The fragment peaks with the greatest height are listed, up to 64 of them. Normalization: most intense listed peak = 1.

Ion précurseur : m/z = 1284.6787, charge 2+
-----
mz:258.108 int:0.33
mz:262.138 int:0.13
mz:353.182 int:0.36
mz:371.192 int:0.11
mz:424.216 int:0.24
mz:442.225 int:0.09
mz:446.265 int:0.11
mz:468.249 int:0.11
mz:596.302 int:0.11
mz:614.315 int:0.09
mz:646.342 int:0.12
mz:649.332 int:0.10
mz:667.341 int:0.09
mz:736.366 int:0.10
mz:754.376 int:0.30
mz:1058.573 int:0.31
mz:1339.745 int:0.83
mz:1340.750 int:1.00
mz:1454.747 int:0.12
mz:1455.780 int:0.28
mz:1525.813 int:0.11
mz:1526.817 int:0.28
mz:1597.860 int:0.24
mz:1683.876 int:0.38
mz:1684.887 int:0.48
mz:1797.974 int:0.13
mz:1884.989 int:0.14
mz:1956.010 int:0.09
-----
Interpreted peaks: [(262.14, "y2"), (446.27, "y4"), (646.34, "y6"), (1058.57, "y10"), (1339.75, "y13"), (1525.81, "y15"), (1683.88, "y17"), (258.11, "b2"), (371.19, "b3"), (442.23, "b4"), (614.32, "b6"), (353.18, "b3-H2O"), (424.22, "b4-H2O"), (596.30, "b6-H2O"), (667.34, "b7-H2O"), (754.38, "b8-H2O"), (1340.75, "y13 iso1"), (1684.89, "y17 iso1")]
ID: EQIAATASISAADPAIGELIAEAIDK
Confidence: highly likely, 90%
PTMs: none
Precursor error: +3.8 ppm
Cleavages seen: 11 of 25
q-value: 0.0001
Measured neutral mass: 2567.343 Da

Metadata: Taxon: Microbacterium sp. Sample conditions: strain: HG3. Digestion enzyme: trypsin. The instrument used was Q Exactive HF.